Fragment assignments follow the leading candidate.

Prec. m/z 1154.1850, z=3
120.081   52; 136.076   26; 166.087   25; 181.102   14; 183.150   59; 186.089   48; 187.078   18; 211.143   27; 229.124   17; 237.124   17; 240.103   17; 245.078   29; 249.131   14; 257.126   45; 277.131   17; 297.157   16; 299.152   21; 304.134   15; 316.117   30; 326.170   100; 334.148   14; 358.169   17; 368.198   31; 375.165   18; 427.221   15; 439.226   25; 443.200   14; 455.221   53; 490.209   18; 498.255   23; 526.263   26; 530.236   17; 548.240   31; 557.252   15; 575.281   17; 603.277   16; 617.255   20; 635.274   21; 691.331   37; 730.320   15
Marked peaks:
y1+	166.087
y2+	237.124
y6+	691.331
b2+	186.089
b3+	257.126
b6-NH3+	603.277
internal-DEA	316.117
internal-PLD	326.170
internal-PTYGE	548.240
internal-PTYGES	635.274
imm F	120.081
imm Y	136.076
Candidate: NAAYSIPTYGESIYGDDGFGEFTGASVPLDEAF [0.60]

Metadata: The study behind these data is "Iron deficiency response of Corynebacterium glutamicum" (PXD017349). organism=Corynebacterium glutamicum ATCC 13032. Experimental condition: strain: ATCC 13032; genotype: wild type; material: cells; medium: glucose minimal medium; time: late exponential phase; treatment: regular iron; dose: 36 µM iron. Enzymatic digestion was performed using trypsin. Data were collected on TripleTOF 6600.